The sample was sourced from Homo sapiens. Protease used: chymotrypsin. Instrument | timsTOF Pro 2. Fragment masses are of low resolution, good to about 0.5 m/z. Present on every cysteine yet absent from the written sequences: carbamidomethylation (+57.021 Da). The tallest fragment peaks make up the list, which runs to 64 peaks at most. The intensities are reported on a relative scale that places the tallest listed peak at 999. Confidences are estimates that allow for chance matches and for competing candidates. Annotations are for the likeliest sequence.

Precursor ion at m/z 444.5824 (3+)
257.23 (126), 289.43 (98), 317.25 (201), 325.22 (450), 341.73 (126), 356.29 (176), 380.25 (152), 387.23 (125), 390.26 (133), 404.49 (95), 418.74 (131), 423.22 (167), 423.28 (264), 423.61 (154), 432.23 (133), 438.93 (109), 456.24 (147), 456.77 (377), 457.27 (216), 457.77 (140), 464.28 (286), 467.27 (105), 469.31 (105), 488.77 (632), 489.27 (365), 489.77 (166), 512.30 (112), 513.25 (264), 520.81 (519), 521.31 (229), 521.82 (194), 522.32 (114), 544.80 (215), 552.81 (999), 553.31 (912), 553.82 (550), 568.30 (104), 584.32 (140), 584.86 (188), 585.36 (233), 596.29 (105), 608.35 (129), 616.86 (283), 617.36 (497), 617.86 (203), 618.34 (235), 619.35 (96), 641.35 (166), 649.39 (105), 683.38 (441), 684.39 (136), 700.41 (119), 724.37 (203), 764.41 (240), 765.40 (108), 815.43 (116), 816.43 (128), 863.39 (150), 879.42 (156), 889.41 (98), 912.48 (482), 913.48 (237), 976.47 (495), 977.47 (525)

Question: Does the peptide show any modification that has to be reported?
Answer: Yes; oxidation on M9.

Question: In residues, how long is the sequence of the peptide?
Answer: Residues: 12.

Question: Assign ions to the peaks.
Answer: 317.25: y3, 325.22: y6²⁺, 356.29: b3, 438.93: precursor-H2O³⁺, 464.28: y4, 488.77: y9²⁺, 552.81: y10²⁺, 568.30: b5, 616.86: y11²⁺, 649.39: y6, 683.38: b6, 684.39: b6 isotope, 764.41: y7, 765.40: y7 isotope, 879.42: y8, 976.47: y9

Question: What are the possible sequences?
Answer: {"VKKPDDGKM(ox)KGL": 0.99}